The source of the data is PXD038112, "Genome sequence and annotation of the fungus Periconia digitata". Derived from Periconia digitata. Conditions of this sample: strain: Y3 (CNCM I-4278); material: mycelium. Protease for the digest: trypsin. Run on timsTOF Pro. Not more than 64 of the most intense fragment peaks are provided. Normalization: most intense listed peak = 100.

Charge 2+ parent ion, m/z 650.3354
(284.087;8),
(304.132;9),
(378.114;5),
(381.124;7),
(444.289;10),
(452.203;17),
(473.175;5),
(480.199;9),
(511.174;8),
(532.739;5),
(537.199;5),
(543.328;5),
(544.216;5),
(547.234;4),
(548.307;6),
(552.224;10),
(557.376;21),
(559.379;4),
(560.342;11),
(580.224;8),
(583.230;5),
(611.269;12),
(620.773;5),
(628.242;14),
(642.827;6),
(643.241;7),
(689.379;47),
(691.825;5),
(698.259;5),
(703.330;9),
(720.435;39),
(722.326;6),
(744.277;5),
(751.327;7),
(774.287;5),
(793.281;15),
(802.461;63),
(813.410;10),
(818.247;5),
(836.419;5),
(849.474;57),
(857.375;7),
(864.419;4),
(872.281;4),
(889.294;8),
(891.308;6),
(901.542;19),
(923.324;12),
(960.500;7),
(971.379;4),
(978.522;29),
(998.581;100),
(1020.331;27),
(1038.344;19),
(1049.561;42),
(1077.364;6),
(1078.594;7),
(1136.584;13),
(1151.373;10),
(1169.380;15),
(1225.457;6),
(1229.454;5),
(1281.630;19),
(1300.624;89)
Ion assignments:
* 560.342 = y6
* 689.379 = y7
* 802.461 = y8
* 998.581 = y10
* 548.307 = y11-18^2
* 284.087 = b3-18
* 722.326 = b7-18
Top candidate: EGDPVLELAATGK (confidence 90%)
Mods: none
Molecular formula: C56H94N14O21
Mass error: -12.0 ppm
Share of listed intensity explained: 25%
Bond coverage: 4 of 12
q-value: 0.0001
Organism: Periconia digitata
Observed mass: 1298.656 Da
Order not shown by the fragments: E1-D3, P4-V5, L8-K13